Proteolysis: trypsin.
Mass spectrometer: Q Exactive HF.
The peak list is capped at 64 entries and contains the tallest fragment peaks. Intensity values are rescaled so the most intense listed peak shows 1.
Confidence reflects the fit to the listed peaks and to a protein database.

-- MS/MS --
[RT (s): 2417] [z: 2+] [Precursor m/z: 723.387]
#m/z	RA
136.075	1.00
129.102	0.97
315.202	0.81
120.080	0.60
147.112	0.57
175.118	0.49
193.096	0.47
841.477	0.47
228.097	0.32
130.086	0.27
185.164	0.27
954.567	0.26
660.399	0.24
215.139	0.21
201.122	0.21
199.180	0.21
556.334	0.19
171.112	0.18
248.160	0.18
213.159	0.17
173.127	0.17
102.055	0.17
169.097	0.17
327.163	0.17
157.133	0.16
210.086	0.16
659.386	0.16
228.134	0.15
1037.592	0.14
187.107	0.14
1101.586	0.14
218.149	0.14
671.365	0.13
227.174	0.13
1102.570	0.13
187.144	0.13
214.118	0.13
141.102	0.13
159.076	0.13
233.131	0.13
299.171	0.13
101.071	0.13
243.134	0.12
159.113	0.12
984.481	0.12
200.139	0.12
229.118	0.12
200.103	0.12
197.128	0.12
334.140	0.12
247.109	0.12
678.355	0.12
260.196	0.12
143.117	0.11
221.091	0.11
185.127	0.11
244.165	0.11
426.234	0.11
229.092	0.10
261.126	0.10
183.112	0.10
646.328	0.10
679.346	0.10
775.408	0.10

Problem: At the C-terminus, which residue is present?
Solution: Lysine, written K.

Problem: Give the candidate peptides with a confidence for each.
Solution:
1) ASSVM(+15.99)LGLDIQPAK (99%)

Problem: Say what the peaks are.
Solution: Q immonium (101.07), y(1)-H2O (129.10), y(1)-NH3 (130.09), y(1) (147.11), b(2) (159.08), y(2)-H2O (200.14), y(2)-NH3 (201.12), y(2) (218.15), b(3)-H2O (228.10), y(3) (315.20), b(4)-H2O (327.16), SVM(+15.99) internal (334.14), y(4)-NH3 (426.23), y(6) (671.37), y(13)-NH3^2 (679.35), b(8) (775.41), y(8) (841.48), y(9) (954.57), y(10)-CH4SO (1037.59), y(10) (1101.59)

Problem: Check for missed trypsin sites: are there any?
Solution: None present.